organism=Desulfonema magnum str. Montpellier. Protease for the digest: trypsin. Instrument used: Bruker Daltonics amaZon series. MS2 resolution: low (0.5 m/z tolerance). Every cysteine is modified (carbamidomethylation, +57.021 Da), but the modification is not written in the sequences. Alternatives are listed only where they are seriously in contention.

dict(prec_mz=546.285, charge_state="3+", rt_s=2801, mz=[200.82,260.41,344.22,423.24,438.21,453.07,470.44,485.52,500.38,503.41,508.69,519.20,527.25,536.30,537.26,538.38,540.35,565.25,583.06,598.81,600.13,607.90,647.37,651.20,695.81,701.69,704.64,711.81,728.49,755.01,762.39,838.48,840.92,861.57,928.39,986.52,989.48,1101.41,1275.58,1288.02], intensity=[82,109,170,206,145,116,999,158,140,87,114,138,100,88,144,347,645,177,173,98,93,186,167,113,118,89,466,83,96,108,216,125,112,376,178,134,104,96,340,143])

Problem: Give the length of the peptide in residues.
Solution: The peptide is 13 residues long.

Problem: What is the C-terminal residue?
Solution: Arginine, R.

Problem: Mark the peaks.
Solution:
ion	m/z
y3	423.24
y4	538.38
y5	651.20
y8++	519.20
y10++	647.37
y11++	704.64
y11+++	470.44
y12+++	508.69
b3	344.22
b6	728.49
b8	986.52
b10++	607.90
b10-H2O++	598.81
y12++ or y6-H2O	762.39
parent-H2O+++	540.35

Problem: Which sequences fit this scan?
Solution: LDDQKKEEIDFTR
ID confidence: confident, 99%

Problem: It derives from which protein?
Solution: ATP synthase epsilon chain (atpC, A0A975BWT5), residues 100 to 112.